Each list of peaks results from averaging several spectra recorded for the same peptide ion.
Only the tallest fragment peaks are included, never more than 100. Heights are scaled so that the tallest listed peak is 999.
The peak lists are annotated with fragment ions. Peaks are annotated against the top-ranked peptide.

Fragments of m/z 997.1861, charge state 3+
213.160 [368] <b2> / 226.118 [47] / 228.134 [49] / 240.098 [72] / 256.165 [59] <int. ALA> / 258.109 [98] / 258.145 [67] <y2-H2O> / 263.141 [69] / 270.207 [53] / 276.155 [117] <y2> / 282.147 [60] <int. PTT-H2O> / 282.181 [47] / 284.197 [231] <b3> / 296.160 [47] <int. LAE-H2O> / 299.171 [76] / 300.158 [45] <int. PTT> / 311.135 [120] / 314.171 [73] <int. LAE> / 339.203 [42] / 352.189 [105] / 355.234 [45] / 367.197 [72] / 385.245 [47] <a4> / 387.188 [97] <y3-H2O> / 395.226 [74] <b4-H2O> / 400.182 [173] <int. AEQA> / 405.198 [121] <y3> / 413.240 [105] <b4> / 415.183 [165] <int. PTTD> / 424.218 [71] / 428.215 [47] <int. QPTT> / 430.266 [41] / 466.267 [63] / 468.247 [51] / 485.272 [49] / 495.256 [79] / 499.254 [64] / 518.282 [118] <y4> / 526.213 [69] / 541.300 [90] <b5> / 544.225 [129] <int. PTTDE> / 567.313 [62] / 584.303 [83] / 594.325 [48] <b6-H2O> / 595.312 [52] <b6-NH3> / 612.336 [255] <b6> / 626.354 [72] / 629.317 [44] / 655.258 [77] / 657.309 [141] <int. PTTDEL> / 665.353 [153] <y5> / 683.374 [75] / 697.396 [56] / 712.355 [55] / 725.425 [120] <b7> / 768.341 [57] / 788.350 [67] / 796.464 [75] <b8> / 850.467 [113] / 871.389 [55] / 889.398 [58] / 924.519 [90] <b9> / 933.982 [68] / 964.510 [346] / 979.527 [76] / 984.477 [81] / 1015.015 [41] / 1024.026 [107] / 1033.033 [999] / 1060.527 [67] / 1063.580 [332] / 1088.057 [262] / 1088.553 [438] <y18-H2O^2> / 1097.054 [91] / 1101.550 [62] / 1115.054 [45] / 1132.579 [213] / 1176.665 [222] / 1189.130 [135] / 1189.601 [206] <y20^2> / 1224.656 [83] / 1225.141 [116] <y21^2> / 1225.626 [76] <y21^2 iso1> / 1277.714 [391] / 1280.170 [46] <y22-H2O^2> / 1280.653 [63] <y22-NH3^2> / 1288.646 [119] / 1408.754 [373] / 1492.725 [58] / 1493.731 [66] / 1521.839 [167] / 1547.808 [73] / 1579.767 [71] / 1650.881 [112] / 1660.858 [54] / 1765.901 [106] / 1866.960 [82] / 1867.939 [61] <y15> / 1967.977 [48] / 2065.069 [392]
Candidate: VLAEQALAQPTTDELM[+15.9949]TLVNK[+42.0106]FIEEK
Confidence: confident
Explained intensity: 35%
Protein's organism: Escherichia coli

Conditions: Source organism: Escherichia coli. Peptides were fragmented with HCD.